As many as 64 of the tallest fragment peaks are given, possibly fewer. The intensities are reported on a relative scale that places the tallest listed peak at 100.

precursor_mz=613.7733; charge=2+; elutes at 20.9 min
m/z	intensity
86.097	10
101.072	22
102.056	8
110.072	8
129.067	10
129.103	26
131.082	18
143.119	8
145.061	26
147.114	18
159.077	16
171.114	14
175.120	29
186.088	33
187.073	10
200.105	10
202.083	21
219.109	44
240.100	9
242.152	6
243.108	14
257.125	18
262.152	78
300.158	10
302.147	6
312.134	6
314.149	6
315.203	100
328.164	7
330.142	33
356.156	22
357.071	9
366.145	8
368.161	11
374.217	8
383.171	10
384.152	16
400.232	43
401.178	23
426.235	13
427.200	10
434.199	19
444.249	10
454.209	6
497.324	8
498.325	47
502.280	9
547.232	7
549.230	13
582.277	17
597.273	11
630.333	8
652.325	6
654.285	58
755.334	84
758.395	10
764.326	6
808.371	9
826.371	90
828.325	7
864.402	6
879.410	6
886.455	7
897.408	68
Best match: SGGQAATGYGDSR
Estimated confidence: confident, 99%
Could also be: none found
Bonds covered: 9 of 12; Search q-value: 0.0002; Protein match: RRM domain-containing protein (Esi_0012_0180, D8LDM1); Position in protein: 781-793; Organism: Ectocarpus siliculosus; Measured neutral mass: 1225.532 Da; Residues whose order the peaks leave open: S1-G2, G8-Y9, G10-D11
Labelled peaks: 175.120 [y1] | 262.152 [y2] | 434.199 [y4] | 654.285 [y6] | 755.334 [y7] | 826.371 [y8] | 897.408 [y9] | 145.061 [b2] | 202.083 [b3] | 330.142 [b4] | 401.178 [b5] | 312.134 [b4-H2O] | 383.171 [b5-H2O] | 384.152 [b5-NH3] | 454.209 [b6-H2O] | 302.147 [a4] | 131.082 [int TG-CO] | 159.077 [int TG] | 186.088 [int GQ] | 200.105 [int QA] | 243.108 [int GGQ] | 257.125 [int GQA] | 314.149 [int GGQA] | 328.164 [int GQAA] | 101.072 [imm Q]

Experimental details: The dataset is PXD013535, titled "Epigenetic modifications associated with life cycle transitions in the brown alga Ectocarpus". The sample under study is from Ectocarpus siliculosus. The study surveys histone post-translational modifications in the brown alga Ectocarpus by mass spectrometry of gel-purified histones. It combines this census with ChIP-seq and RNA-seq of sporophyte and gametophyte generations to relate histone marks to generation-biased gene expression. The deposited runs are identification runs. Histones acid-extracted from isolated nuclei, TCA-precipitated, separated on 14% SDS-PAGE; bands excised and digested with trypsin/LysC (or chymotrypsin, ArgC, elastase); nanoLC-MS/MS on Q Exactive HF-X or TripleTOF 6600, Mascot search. Recorded for this sample: strain: Ec32; material: histones from isolated nuclei; extract: acid-extracted histones, SDS-PAGE gel band, protease digest. The peptides result from digestion with trypsin. Fragment spectra were generated by HCD and measured on Q Exactive HF-X.